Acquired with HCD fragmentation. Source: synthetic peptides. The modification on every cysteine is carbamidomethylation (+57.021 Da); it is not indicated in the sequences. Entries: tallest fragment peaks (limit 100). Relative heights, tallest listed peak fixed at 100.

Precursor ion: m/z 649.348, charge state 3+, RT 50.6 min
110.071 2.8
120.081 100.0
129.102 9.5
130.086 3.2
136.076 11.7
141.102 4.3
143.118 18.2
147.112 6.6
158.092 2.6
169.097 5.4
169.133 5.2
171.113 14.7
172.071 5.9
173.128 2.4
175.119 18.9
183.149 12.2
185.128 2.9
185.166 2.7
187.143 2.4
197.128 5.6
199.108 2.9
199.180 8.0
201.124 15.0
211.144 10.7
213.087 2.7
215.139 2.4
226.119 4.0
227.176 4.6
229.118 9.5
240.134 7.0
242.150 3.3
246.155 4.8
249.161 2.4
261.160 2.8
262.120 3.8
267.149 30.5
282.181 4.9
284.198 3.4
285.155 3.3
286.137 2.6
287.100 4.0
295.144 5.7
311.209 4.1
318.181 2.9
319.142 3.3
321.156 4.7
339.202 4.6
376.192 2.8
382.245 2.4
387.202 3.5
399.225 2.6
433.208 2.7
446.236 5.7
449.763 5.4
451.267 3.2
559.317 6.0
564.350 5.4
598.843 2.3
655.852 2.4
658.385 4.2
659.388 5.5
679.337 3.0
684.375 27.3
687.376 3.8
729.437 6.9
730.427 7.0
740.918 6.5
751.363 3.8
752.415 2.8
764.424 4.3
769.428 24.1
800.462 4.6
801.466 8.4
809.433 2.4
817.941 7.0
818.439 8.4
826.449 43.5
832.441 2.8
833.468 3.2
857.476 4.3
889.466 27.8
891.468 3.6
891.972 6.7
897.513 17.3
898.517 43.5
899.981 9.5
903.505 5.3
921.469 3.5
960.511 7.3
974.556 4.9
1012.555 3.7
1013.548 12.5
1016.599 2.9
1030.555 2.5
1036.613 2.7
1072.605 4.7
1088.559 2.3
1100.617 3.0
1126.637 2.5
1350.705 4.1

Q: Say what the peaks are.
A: 175.119 (y1 +R); 451.267 (y3 +LY); 564.350 (y4 +I); 764.424 (y6 +AE); 598.843 (y9++ +YLR); 684.375 (y11++ +GN); 740.918 (y12++ +I); 769.428 (y13++ +G); 826.449 (y14++ +N); 899.981 (y15++ +F); 295.144 (b2 +FF); 158.092 (y1-NH3); 321.156 (y2-NH3); 903.505 (y7-NH3); 1350.705 (y11-NH3); 817.941 (y14-NH3++); 891.468 (y15-NH3++); 267.149 (a2); 143.118 (GI-CO internal); 171.113 (GI internal); 172.071 (NG internal); 199.180 (IL-CO internal); 227.176 (IL internal); 262.120 (FN internal); 285.155 (NGI internal); 319.142 (FNG internal); 120.081 (imm(F)); 136.076 (imm(Y)); 818.439 (y14-NH3++ M+1); 891.972 (y15-NH3++ M+1)

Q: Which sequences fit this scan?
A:
1. FFNGIGNYLRAEILYR [99%]